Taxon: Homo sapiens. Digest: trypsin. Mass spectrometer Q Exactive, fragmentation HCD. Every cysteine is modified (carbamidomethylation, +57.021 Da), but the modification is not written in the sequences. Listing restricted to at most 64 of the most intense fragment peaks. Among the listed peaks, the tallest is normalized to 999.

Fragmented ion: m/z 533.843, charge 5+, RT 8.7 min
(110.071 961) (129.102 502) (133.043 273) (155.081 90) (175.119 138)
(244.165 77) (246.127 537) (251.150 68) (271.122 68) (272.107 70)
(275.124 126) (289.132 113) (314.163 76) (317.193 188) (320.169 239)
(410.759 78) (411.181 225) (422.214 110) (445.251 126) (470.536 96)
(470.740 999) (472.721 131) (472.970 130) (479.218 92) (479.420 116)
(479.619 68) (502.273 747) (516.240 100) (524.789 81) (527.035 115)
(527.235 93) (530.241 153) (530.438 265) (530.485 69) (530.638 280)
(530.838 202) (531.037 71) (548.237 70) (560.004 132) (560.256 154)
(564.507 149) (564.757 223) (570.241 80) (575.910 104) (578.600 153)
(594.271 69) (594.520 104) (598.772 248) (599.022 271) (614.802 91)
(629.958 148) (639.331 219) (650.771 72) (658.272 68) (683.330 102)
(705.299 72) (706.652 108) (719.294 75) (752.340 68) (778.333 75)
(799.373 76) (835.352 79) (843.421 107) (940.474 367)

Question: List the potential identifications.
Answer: CLHHTEGPHCAHCKPGFHGQAAR
How sure: 0.99

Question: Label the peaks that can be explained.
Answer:
immonium H	110.071
a1	133.043
int GP	155.081
y1	175.119
a2	246.127
int LH	251.150
int HH	275.124
int CK	289.132
y9^3+	314.163
y3	317.193
y6^2+	320.169
b3	411.181
y8^2+	422.214
y4	445.251
y9^2+	470.740
y21^5+	479.218
y21^5+ M+1	479.420
y21^5+ M+2	479.619
y5	502.273
precursor-18^5+	530.241
precursor-17^5+	530.438
precursor-17^5+ M+1	530.638
precursor-17^5+ M+2	530.838
precursor-17^5+ M+3	531.037
b4	548.237
b14^3+	575.910
y15^3+	578.600
y11^2+	614.802
y17^3+	629.958
y6	639.331
b11^2+	650.771
y12^2+	683.330
y19^3+	706.652
b12^2+	719.294
y20^3+	752.340
b6	778.333
b7	835.352
y8	843.421
y9	940.474